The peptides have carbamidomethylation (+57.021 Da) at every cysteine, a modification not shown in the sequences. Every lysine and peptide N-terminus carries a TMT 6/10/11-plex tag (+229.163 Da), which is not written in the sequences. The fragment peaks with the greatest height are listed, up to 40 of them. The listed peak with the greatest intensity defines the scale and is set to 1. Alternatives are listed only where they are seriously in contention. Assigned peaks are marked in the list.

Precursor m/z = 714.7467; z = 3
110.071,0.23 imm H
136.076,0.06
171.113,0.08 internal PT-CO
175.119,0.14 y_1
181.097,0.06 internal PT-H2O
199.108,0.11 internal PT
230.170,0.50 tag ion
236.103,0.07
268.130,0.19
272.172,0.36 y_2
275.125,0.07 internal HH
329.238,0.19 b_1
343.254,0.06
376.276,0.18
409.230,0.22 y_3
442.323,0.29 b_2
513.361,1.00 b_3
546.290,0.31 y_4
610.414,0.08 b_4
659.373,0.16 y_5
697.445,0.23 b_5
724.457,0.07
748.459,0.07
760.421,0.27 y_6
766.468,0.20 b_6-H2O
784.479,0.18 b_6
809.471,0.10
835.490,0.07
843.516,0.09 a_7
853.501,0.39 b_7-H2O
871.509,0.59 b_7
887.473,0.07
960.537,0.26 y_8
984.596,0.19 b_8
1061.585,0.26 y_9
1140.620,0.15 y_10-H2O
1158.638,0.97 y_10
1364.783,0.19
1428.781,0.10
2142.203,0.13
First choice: VIAPSSSLPTSLTIHHPR, 0.99
Monoisotopic mass: 2141.2160 Da; Matched intensity: 85%; Bond coverage: 16 of 17; Source protein: Desmoglein-1 (DSG1, Q02413); Protein positions: 898-915; Measured neutral mass: 2141.218 Da; Stretches of unproven order: S11-L12

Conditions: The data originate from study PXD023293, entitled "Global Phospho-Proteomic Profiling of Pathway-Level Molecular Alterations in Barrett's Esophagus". Taxon: Homo sapiens. Experimental condition: material: esophageal biopsy; multiplexed: Barrett's esophagus, paired adjacent normal and non-Barrett's control biopsies. Digestion enzyme: trypsin. Which instrument? Q Exactive HF-X. Peaks come from MaxQuant's processed lists, in which most multiply charged fragments are given as 1+.